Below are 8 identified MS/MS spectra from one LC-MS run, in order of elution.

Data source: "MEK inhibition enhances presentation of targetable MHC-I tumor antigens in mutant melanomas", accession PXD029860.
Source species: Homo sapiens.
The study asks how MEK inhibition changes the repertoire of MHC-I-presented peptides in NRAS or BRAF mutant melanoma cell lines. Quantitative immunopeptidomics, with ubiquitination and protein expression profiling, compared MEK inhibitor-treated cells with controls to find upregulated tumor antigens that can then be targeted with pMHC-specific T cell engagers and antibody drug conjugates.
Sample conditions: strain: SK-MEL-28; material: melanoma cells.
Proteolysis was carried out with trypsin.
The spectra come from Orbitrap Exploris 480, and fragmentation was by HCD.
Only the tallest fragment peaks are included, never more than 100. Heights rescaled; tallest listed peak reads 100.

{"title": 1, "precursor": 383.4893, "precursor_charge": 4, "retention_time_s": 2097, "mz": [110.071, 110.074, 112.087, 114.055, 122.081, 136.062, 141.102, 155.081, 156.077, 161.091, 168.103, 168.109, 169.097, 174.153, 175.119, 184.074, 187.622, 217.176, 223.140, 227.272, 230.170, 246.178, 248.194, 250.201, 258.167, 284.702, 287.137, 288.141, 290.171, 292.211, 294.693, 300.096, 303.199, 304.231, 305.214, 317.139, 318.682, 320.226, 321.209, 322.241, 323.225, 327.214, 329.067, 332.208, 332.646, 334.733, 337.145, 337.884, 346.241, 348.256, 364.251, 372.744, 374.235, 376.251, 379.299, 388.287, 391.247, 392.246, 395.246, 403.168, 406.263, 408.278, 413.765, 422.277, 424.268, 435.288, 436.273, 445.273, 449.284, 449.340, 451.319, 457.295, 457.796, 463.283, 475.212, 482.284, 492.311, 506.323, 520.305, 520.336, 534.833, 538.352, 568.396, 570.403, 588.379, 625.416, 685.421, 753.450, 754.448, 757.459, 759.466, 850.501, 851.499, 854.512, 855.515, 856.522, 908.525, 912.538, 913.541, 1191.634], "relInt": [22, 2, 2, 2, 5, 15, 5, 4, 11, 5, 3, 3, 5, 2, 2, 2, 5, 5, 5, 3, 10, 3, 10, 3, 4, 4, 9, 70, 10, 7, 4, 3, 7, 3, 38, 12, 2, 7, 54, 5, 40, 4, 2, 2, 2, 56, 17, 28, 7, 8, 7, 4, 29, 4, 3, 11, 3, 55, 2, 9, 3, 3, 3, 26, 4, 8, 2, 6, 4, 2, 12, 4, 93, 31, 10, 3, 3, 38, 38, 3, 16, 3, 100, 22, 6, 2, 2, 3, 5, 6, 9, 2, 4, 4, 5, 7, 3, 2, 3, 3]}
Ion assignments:
immonium H: 110.071
immonium R-17: 112.087
y2^2: 294.693
cleaved tag: 305.214
internal AVR: 327.214
y6^3: 337.884
a1: 364.251
y3^2: 372.744
b1: 392.246
y4-17^2: 413.765
y4^2: 422.277
internal PAVR: 424.268
a2: 435.288
b2-18: 445.273
y5-17^2: 449.284
y1: 451.319
y5^2: 457.796
b2: 463.283
a3: 492.311
y6^2: 506.323
b3: 520.305
y7^2: 534.833
y2: 588.379
What it could be:
1. (tmtpro)-SAGPAVRHK(tmtpro) - 99%

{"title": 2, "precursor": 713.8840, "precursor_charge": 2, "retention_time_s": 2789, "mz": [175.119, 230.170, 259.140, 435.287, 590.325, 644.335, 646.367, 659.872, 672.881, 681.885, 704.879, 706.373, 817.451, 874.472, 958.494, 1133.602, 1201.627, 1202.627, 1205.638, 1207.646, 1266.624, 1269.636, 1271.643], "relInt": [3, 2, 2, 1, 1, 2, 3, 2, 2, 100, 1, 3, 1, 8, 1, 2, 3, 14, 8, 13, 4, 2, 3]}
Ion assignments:
y1: 175.119
y2-17: 259.140
a2: 435.287
y6: 590.325
precursor-64^2: 681.885
precursor-18^2: 704.879
y8: 817.451
b9-18: 1133.602
What it could be:
1. (tmtpro)-GTM(ox)NLGGSLTR - 85%

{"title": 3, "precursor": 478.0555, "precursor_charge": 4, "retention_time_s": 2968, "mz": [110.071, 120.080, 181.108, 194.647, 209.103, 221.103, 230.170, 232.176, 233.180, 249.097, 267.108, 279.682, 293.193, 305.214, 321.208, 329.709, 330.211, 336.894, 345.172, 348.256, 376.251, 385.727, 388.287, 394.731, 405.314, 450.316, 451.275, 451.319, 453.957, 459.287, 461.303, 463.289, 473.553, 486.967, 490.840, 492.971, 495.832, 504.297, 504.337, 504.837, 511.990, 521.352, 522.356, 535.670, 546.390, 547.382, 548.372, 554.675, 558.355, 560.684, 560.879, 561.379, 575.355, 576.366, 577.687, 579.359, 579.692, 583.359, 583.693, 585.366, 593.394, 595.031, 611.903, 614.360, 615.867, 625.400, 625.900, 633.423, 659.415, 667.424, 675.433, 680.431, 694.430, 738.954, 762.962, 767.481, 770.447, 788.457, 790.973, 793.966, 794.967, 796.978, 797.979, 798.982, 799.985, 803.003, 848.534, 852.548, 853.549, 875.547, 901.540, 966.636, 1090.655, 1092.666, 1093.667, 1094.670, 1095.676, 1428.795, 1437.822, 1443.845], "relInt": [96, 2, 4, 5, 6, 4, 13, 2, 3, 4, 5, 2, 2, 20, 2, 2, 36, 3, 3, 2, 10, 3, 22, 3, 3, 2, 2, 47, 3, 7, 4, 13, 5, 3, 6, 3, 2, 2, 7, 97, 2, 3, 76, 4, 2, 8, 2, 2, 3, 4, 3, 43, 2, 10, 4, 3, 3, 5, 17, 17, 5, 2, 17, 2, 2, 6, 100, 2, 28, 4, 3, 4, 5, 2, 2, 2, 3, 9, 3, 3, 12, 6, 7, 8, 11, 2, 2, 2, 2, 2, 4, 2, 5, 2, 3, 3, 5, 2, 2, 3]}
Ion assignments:
immonium H: 110.071
internal HA-28: 181.108
internal HA: 209.103
internal EH-18: 249.097
internal EH: 267.108
cleaved tag: 305.214
y3^2: 330.211
a1: 348.256
b1: 376.251
y4-18^2: 385.727
y4^2: 394.731
y5^2: 451.275
y1: 451.319
b2-18: 459.287
b7^3: 463.289
precursor-18^4: 473.553
b8^3: 486.967
b4-18^2: 495.832
b4^2: 504.837
y8^3: 511.990
y2: 522.356
internal K(tmtpro)L: 546.390
a3: 548.372
b3-18: 558.355
b5^2: 561.379
b3: 576.366
b6^2: 625.900
internal TVK(tmtpro): 633.423
y3: 659.415
y6^2: 667.424
internal K(tmtpro)LE: 675.433
b7^2: 694.430
y8^2: 767.481
y4-18: 770.447
y4: 788.457
y5: 901.540
What it could be:
1. (tmtpro)-ATVK(tmtpro)LEHAK(tmtpro) - 99%

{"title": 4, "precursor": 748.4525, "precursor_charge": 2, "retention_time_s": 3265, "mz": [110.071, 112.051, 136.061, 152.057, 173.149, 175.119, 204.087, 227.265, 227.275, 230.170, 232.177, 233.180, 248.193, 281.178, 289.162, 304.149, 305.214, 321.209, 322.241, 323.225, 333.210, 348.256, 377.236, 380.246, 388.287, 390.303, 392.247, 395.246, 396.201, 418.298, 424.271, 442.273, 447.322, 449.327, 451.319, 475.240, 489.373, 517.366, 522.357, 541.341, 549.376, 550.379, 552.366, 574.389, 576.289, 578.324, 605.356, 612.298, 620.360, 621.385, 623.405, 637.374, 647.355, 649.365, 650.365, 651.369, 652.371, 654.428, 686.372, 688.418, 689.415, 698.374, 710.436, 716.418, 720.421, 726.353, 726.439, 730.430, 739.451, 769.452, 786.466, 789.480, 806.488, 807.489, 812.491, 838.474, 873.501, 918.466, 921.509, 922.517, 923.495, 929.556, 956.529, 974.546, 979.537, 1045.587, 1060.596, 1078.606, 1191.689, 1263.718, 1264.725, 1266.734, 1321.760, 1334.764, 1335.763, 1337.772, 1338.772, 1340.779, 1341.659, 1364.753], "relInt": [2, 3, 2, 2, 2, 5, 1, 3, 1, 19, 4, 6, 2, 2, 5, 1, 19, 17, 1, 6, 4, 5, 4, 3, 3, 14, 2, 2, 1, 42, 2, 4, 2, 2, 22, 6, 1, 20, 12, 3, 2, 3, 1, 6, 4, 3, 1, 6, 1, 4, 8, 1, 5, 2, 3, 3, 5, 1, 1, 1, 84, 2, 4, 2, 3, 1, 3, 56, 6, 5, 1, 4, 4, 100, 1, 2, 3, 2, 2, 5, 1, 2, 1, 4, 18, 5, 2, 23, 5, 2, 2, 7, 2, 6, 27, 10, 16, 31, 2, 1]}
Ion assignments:
cleaved tag: 305.214
a1: 390.303
y5-18^2: 395.246
b1: 418.298
y1: 451.319
a2: 489.373
b2: 517.366
y2: 522.357
b3: 574.389
y3: 623.405
b4: 689.415
y4: 710.436
precursor-18^2: 739.451
b5: 786.466
y5-18: 789.480
y5: 807.489
b6: 873.501
y6: 922.517
b7-18: 956.529
b7: 974.546
y7: 979.537
b8: 1045.587
y8-18: 1060.596
y8: 1078.606
What it could be:
1. (tmtpro)-IVGDPSTAK(tmtpro) - 99%

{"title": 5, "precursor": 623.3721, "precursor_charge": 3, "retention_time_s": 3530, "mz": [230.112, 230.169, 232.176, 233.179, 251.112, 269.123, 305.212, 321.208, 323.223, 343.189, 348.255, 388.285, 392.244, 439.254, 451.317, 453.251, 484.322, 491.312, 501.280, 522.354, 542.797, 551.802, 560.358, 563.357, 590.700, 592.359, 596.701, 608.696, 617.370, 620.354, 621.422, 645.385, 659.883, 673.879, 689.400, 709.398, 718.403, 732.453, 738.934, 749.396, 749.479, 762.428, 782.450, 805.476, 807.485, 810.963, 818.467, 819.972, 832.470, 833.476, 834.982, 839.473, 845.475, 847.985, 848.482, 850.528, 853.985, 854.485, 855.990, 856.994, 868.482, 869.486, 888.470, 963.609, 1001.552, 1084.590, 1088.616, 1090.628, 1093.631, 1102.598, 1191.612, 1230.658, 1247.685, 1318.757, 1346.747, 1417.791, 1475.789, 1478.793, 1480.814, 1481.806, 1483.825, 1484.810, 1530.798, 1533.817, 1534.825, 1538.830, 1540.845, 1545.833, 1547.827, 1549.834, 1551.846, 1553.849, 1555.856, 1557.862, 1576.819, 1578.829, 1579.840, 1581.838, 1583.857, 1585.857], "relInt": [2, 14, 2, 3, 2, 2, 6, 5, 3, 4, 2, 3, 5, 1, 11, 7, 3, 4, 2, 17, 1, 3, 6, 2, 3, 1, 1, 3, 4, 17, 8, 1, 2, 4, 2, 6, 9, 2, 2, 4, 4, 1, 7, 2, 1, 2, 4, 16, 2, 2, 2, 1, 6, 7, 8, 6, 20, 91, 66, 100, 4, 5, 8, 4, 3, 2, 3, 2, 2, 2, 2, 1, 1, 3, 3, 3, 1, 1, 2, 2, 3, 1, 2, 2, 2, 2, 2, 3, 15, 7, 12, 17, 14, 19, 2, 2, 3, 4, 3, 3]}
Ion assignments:
cleaved tag: 305.212
b1: 392.244
y1: 451.317
b5^2: 453.251
b2: 491.312
b6-17^2: 501.280
y2: 522.354
b7-17^2: 551.802
y7^2: 560.358
a3: 592.359
precursor-18^3: 617.370
b3: 620.354
y3: 621.422
b9^2: 673.879
y9^2: 689.400
b10^2: 709.398
y4-17: 732.453
y10^2: 738.934
b4: 749.396
y4: 749.479
y5: 850.528
b5-17: 888.470
y6: 963.609
b6-17: 1001.552
b7-17: 1102.598
b8-17: 1230.658
b8: 1247.685
a9: 1318.757
b9: 1346.747
b10: 1417.791
What it could be:
1. (tmtpro)-SVEERITQVAK(tmtpro) - 99%

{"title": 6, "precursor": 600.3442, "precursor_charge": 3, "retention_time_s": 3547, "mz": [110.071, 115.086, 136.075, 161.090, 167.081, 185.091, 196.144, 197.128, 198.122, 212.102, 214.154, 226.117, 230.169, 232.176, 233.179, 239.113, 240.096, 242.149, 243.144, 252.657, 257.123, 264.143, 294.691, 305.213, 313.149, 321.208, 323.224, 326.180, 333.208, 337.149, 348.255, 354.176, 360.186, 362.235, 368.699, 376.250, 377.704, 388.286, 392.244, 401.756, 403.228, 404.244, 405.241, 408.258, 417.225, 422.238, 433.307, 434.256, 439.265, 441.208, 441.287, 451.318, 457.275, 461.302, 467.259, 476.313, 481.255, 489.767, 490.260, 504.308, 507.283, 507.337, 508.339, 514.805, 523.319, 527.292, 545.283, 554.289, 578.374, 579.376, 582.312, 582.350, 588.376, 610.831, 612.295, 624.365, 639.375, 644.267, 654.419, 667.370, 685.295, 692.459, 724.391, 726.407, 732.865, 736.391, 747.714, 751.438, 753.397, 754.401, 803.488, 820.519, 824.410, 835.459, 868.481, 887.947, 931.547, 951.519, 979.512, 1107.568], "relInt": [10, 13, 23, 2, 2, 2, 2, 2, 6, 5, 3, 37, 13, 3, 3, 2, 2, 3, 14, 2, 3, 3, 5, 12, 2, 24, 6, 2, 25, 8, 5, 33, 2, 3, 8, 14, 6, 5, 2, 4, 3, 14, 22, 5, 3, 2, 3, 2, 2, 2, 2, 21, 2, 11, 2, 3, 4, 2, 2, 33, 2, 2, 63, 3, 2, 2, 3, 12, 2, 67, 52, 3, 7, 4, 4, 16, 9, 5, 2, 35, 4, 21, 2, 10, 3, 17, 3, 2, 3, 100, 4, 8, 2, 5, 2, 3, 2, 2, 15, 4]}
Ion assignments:
immonium Y: 136.075
internal SP-18: 167.081
internal SP: 185.091
internal PQ-28: 198.122
internal QL-28: 214.154
internal PQ: 226.117
internal QL: 242.149
internal QQ: 257.123
cleaved tag: 305.213
internal SPQ: 313.149
a1: 348.255
internal PQQ: 354.176
b1: 376.250
y1-18: 433.307
internal SPQQ: 441.208
y1: 451.318
internal PQQL: 467.259
a2: 476.313
b2: 504.308
y2: 508.339
y7-17^2: 514.805
y7^2: 523.319
y3: 579.376
a3: 639.375
b3: 667.370
y4: 692.459
a4: 726.407
b4-18: 736.391
b4: 754.401
y5-17: 803.488
y5: 820.519
y6-17: 931.547
a6: 951.519
b6: 979.512
b7: 1107.568
What it could be:
1. (tmtpro)-AQYSPQQLAGK(tmtpro) - 90%

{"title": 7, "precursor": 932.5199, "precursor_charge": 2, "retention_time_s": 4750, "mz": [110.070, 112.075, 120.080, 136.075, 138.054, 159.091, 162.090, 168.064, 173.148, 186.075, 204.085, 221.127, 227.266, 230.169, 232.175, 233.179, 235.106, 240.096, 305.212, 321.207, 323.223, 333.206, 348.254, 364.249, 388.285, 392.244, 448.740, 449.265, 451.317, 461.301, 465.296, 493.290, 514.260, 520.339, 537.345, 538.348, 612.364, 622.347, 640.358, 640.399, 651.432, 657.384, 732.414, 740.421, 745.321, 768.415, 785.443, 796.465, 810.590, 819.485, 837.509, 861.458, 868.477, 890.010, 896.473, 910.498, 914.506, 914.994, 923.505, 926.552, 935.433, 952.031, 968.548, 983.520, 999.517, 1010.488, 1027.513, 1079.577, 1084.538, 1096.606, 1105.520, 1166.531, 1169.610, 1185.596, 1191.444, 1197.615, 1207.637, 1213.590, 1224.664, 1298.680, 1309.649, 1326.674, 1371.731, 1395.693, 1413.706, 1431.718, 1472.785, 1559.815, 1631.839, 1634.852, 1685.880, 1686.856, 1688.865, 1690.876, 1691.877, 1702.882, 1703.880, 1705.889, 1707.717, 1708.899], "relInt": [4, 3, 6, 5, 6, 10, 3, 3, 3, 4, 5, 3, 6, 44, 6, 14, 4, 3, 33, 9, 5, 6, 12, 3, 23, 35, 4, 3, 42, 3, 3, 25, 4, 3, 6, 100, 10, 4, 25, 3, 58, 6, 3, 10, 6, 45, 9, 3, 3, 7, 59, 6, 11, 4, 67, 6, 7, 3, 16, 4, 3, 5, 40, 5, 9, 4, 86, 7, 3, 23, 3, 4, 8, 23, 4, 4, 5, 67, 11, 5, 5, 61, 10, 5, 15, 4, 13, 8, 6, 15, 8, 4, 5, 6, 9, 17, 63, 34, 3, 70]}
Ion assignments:
immonium F: 120.080
immonium W: 159.091
cleaved tag: 305.212
a1: 364.249
b1: 392.244
y1: 451.317
a2: 465.296
b2: 493.290
y2-18: 520.339
y2: 538.348
a3: 612.364
b3-18: 622.347
b3: 640.358
y3: 651.432
a4: 740.421
b4: 768.415
y4: 837.509
a5: 868.477
b5: 896.473
precursor-18^2: 923.505
y5: 968.548
a6: 999.517
b6-17: 1010.488
b6: 1027.513
y6-17: 1079.577
y6: 1096.606
a7: 1185.596
y7-17: 1207.637
b7: 1213.590
y7: 1224.664
a8: 1298.680
b8-17: 1309.649
b8: 1326.674
y8: 1371.731
b9-18: 1395.693
b9: 1413.706
y9: 1472.785
What it could be:
1. (tmtpro)-STFQQMWISK(tmtpro) - 99%

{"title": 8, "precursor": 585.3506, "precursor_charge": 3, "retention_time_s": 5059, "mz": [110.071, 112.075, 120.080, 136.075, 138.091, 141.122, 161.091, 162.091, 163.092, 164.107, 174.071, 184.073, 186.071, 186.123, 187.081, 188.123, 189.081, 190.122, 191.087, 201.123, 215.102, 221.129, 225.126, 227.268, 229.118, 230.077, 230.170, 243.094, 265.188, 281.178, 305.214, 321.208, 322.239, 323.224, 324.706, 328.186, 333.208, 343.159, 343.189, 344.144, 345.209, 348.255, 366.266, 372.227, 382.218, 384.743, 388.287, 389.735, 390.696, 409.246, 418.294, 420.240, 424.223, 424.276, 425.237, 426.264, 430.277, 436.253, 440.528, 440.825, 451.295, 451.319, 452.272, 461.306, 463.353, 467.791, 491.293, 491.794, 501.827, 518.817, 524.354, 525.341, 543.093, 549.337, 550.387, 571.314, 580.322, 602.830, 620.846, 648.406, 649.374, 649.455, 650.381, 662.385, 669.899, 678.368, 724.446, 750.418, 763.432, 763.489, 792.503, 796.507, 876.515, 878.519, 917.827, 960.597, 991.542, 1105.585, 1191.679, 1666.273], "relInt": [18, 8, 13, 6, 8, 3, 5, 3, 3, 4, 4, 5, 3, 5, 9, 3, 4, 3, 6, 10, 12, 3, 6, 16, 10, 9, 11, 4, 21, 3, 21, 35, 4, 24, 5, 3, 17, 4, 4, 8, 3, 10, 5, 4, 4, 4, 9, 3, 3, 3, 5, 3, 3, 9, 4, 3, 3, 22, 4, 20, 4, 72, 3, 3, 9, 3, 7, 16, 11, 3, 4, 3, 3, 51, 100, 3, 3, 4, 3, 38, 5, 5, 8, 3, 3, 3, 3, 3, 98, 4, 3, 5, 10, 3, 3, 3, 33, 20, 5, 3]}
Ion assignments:
internal DL-28: 201.123
internal VD: 215.102
internal DL: 229.118
internal DN: 230.077
cleaved tag: 305.214
internal IVD: 328.186
internal LDN: 343.159
internal DLD: 344.144
b1: 436.253
y1: 451.319
b2: 549.337
y2: 550.387
b3: 648.406
y3: 649.455
b4: 763.432
b5: 876.515
y5: 878.519
b6: 991.542
b7: 1105.585
What it could be:
1. (tmtpro)-MIVDLDNVVK(tmtpro) - 99%